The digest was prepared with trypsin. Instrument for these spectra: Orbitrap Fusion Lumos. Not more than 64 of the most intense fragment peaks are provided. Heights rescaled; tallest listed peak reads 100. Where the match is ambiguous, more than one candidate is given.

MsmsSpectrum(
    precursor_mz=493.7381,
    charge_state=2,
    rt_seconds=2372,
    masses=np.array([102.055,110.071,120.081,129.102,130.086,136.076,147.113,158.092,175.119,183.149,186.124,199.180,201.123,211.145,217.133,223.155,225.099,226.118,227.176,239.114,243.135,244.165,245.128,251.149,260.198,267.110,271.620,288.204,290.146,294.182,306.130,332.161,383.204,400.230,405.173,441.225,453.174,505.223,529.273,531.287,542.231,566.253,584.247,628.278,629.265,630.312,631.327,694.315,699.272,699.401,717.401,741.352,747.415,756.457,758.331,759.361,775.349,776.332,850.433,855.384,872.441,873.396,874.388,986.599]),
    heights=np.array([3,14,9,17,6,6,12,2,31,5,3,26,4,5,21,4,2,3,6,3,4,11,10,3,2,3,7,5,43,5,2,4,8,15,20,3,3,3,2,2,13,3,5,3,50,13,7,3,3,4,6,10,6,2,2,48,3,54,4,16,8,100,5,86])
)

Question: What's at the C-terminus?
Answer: Residue: arginine (R).

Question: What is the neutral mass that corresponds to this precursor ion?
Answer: By the relation M = (m/z − 1.00728) × 2, M is 985.462 Da.

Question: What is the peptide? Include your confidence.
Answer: IPFSHN[Deamidated]DR
Match confidence: very high

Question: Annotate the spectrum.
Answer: {"110.071": "H immonium", "120.081": "F immonium", "158.092": "y1-NH3", "175.119": "y1", "183.149": "a2", "211.145": "b2", "217.133": "PF-CO internal", "225.099": "SH internal", "245.128": "PF internal", "271.620": "y4(2+)", "290.146": "y2", "306.130": "y5-H2O(2+)", "332.161": "PFS internal", "405.173": "y3", "542.231": "y4", "584.247": "PFSHN[Deamidated] internal", "629.265": "y5", "699.272": "PFSHN[Deamidated]D internal", "776.332": "y6"}